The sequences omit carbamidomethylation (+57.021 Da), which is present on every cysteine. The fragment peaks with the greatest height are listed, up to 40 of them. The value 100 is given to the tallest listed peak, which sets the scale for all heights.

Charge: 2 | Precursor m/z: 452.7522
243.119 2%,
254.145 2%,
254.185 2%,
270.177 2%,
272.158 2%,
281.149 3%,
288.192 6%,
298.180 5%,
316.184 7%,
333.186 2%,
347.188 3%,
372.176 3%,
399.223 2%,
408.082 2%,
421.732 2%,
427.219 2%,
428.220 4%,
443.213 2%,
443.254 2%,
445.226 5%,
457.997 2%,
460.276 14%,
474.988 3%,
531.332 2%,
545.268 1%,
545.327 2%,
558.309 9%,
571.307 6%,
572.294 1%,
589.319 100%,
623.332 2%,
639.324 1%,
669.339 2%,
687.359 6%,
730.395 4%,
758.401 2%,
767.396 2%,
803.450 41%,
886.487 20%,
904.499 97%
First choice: TK(hib)EIEAK
Confidence: fairly confident, 90%
PTMs: hydroxyisobutyrylation on K2
Precursor mass error: -1.6 ppm
Explained intensity: 84%
Cleavages seen: 6 of 6
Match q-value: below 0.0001
Order not fixed by the main ion series: none
Fragment assignments:
243.119 2% = ?,
254.145 2% = ?,
254.185 2% = ?,
270.177 2% = ?,
272.158 2% = ?,
281.149 3% = ?,
288.192 6% = a2,
298.180 5% = b2-H2O,
316.184 7% = b2,
333.186 2% = ?,
347.188 3% = y3,
372.176 3% = int EIE,
399.223 2% = ?,
408.082 2% = ?,
421.732 2% = ?,
427.219 2% = b3-H2O,
428.220 4% = ?,
443.213 2% = int EIEA,
443.254 2% = y4-NH3,
445.226 5% = b3,
457.997 2% = ?,
460.276 14% = y4,
474.988 3% = ?,
531.332 2% = ?,
545.268 1% = ?,
545.327 2% = ?,
558.309 9% = b4,
571.307 6% = y5-H2O,
572.294 1% = y5-NH3,
589.319 100% = y5,
623.332 2% = ?,
639.324 1% = ?,
669.339 2% = b5-H2O,
687.359 6% = b5,
730.395 4% = a6,
758.401 2% = b6,
767.396 2% = ?,
803.450 41% = y6,
886.487 20% = ?,
904.499 97% = p

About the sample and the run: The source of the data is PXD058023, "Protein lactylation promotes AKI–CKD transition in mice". This sample is of Mus musculus origin. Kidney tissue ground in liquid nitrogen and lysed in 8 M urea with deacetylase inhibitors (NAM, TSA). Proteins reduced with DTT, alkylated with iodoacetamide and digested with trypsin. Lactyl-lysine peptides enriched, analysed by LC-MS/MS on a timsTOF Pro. The sample: material: kidney. Peptides were produced with trypsin as the protease. The mass spectrometer used for acquisition was timsTOF Pro. Charge deconvolution was applied to those fragments whose charge was readable.